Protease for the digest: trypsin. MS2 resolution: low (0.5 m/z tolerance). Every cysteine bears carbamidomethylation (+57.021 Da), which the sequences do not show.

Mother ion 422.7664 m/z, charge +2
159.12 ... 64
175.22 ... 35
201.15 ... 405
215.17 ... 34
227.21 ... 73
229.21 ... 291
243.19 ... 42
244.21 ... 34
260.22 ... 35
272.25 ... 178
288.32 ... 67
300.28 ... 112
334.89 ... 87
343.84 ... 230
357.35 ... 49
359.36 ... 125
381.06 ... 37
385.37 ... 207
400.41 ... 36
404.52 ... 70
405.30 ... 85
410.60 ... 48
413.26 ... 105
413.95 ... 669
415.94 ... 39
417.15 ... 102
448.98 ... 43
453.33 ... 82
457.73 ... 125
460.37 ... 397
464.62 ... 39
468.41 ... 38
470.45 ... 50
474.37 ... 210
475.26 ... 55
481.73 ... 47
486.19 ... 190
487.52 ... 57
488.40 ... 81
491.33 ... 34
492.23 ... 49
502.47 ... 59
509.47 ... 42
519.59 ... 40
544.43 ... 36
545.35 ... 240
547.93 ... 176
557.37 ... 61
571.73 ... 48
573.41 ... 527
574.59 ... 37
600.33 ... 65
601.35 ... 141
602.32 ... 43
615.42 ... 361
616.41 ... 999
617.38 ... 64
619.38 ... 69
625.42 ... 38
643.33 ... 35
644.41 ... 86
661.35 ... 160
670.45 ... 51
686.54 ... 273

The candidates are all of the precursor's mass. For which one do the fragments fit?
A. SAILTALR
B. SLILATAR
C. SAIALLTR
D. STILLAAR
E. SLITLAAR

Answer: A
Tally of matched b and y ions: 13 for A, 4 for B, 8 for C, 4 for D and 5 for E.

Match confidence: 99%
Peak annotations: 159.12 b2, 175.22 y1, 272.25 b3, 288.32 y2, 343.84 y6(2+), 357.35 a4, 359.36 y3, 385.37 b4, 413.95 prec-H2O(2+), 460.37 y4, 468.41 b5-H2O, 557.37 b6, 573.41 y5, 574.59 y5 isotope, 670.45 b7, 686.54 y6